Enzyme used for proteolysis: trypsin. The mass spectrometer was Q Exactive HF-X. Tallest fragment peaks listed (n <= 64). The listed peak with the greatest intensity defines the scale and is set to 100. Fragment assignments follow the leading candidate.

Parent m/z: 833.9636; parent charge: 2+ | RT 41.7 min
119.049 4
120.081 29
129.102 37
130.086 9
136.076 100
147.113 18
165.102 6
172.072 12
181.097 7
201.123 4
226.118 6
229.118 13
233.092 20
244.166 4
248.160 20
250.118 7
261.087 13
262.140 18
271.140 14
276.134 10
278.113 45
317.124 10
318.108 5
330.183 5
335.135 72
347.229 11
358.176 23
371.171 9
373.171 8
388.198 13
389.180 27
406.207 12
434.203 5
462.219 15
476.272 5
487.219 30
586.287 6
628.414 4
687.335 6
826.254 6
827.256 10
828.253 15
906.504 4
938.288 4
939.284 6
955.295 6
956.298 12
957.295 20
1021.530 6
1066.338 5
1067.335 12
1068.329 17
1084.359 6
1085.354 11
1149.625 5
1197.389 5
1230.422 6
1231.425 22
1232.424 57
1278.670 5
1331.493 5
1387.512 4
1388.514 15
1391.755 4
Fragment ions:
- y_6, 628.414
- y_8, 906.504
- y_9, 1021.530
- y_10, 1149.625
- y_11, 1278.670
- y_12, 1391.755
- immonium F, 120.081
- immonium Y, 136.076
Interpretation: FKLEKDYDLVGALR (0.85); else KFLEKDYDLVGALR (0.05)
These differ by one swap of neighbours.
Modifications: none
Chemical formula: C77H123N19O22
Theoretical neutral mass: 1665.9090 Da
Mass error: +2.2 ppm
Share of listed intensity explained: 17%
Backbone bonds with an ion: 6 of 13
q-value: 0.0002
Order not shown by the fragments: F1-K2, Y7-D8, L9-R14